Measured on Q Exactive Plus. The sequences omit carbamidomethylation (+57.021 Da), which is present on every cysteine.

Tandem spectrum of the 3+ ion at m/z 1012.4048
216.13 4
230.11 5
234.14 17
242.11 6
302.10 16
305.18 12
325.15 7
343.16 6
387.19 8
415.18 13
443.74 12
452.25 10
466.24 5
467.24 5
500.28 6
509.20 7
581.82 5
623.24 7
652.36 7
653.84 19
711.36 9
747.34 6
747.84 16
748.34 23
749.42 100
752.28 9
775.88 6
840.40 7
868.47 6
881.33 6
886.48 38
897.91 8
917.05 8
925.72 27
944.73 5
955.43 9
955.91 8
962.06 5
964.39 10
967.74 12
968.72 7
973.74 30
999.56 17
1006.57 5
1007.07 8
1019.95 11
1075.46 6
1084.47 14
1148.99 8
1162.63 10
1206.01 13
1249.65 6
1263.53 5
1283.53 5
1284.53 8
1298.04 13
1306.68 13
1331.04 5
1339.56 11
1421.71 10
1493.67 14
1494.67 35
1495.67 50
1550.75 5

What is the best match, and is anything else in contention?
SGPTS[+79.9663]DNEEEDDEEDGSYLHPSLFASK
Probability correct: 90%
Also possible: SGPT[+79.9663]SDNEEEDDEEDGSYLHPSLFASK 5%

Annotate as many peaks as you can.
216.13 = y2-H2O, 234.14 = y2, 242.11 = b3, 302.10 = int. EDG, 305.18 = y3, 325.15 = b4-H2O, 343.16 = b4, 443.74 = y8²⁺, 452.25 = y4, 581.82 = y10²⁺, 652.36 = y6, 653.84 = y12²⁺, 711.36 = y13²⁺, 749.42 = y7, 775.88 = y14²⁺, 840.40 = y15²⁺, 868.47 = y8-H2O, 886.48 = y8, 897.91 = y16²⁺, 955.43 = y17²⁺, 955.91 = y17²⁺ iso1, 964.39 = y25³⁺, 999.56 = y9, 1019.95 = y18²⁺, 1075.46 = y19-H2O²⁺, 1084.47 = y19²⁺, 1148.99 = y20²⁺, 1162.63 = y10, 1206.01 = y21²⁺, 1249.65 = y11, 1263.53 = y22²⁺, 1298.04 = y23-H3PO4²⁺, 1306.68 = y12, 1421.71 = y13, 1550.75 = y14